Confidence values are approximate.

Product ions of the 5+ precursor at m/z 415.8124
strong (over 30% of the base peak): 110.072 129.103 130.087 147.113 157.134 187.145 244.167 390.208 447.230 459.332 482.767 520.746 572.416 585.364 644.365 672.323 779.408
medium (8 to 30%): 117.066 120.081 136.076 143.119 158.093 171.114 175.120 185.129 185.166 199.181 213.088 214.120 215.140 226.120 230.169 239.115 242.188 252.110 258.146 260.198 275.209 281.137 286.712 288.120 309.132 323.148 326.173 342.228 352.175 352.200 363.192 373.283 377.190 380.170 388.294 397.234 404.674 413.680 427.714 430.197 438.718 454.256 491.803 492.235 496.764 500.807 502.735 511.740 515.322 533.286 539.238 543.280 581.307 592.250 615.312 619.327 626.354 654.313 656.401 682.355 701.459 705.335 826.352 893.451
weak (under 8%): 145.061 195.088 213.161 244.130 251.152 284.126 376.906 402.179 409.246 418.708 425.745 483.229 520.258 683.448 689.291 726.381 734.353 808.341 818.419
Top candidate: TIHTYHTEGAGGGHAPDLLK (0.99)
Modifications: none; Molecular formula: C91H139N27O29; Theoretical neutral mass: 2074.0232 Da; Error: +1.2 ppm; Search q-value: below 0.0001; Residues the ladder does not order: T1-I2, T4-H6, P16-D17
Annotation: 129.10 -> y1-H2O, 110.07 -> H immonium, 187.15 -> y3 2+, 147.11 -> y1, 130.09 -> y1-NH3, 482.77 -> y10 2+, 520.75 -> b9 2+, 585.36 -> y5, 260.20 -> y2, 136.08 -> Y immonium, 511.74 -> b9-H2O 2+, 656.40 -> y6, 454.26 -> y9 2+, 326.17 -> int(PDL), 373.28 -> y3, 242.19 -> y2-H2O, 352.20 -> b3, 309.13 -> int(GGGH), 397.23 -> y7 2+, 215.14 -> b2, 427.71 -> b7 2+, 252.11 -> int(GGH), 288.12 -> int(TEG), 377.19 -> b6 2+, 323.15 -> int(GGHA), 539.24 -> int(HTYH), 492.24 -> b8 2+, 418.71 -> b7-H2O 2+, 483.23 -> b8-H2O 2+, 402.18 -> int(HTY), 425.75 -> y8 2+, 284.13 -> int(APD)

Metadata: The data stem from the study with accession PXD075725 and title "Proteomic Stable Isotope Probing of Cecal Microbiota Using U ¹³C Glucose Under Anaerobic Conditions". The sample: organism: mouse cecal microbiota; treatment: 100% U-13C glucose labelling; medium: deoxygenated M9 medium with 0.3 g/L sodium thioglycolate; setting: anaerobic incubation. The peptides result from digestion with trypsin. Precursors were fragmented using HCD; instrument: Orbitrap Fusion Lumos.